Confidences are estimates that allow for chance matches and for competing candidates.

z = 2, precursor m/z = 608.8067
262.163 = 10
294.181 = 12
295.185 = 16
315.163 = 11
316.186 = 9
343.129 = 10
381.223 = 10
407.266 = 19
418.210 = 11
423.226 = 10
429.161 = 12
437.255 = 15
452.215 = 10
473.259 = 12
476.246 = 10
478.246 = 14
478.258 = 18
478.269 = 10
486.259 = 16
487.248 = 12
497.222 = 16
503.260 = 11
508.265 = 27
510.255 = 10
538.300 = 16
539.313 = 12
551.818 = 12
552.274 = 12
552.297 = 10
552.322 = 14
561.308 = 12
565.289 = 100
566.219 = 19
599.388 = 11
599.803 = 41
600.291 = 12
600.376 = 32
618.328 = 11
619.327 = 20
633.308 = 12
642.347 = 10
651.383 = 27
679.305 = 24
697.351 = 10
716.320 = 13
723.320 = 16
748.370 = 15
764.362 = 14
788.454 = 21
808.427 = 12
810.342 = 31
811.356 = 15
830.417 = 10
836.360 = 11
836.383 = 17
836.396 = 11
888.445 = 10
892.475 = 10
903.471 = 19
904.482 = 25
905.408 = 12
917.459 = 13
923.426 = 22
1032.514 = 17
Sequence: SPEDHLMLFK, firm
Modifications: none | Molecular formula: C55H85N13O16S | Precursor error: +2.5 ppm | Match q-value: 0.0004 | Observed mass: 1215.599 Da
Peak labels:
262.163 = 10 "n/a"
294.181 = 12 "y2+"
295.185 = 16 "n/a"
315.163 = 11 "n/a"
316.186 = 9 "n/a"
343.129 = 10 "n/a"
381.223 = 10 "n/a"
407.266 = 19 "y3+"
418.210 = 11 "n/a"
423.226 = 10 "n/a"
429.161 = 12 "b4+"
437.255 = 15 "n/a"
452.215 = 10 "n/a"
473.259 = 12 "n/a"
476.246 = 10 "n/a"
478.246 = 14 "n/a"
478.258 = 18 "n/a"
478.269 = 10 "n/a"
486.259 = 16 "n/a"
487.248 = 12 "n/a"
497.222 = 16 "n/a"
503.260 = 11 "n/a"
508.265 = 27 "n/a"
510.255 = 10 "n/a"
538.300 = 16 "y4+"
539.313 = 12 "n/a"
551.818 = 12 "n/a"
552.274 = 12 "n/a"
552.297 = 10 "n/a"
552.322 = 14 "n/a"
561.308 = 12 "n/a"
565.289 = 100 "y9++"
566.219 = 19 "b5+"
599.388 = 11 "n/a"
599.803 = 41 "p-H2O++"
600.291 = 12 "p-NH3++"
600.376 = 32 "n/a"
618.328 = 11 "n/a"
619.327 = 20 "n/a"
633.308 = 12 "n/a"
642.347 = 10 "n/a"
651.383 = 27 "y5+"
679.305 = 24 "b6+"
697.351 = 10 "n/a"
716.320 = 13 "n/a"
723.320 = 16 "n/a"
748.370 = 15 "n/a"
764.362 = 14 "n/a"
788.454 = 21 "y6+"
808.427 = 12 "n/a"
810.342 = 31 "b7+"
811.356 = 15 "n/a"
830.417 = 10 "n/a"
836.360 = 11 "n/a"
836.383 = 17 "n/a"
836.396 = 11 "n/a"
888.445 = 10 "n/a"
892.475 = 10 "n/a"
903.471 = 19 "y7+"
904.482 = 25 "n/a"
905.408 = 12 "b8-H2O+"
917.459 = 13 "n/a"
923.426 = 22 "b8+"
1032.514 = 17 "y8+"

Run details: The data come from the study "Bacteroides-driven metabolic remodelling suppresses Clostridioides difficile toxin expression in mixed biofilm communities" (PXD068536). The sample was prepared from Phocaeicola dorei CL02T00C15. Conditions of this sample: strain: CL02T00C15; medium: SAB+ broth. The protease used was trypsin. The spectra were recorded on timsTOF Pro.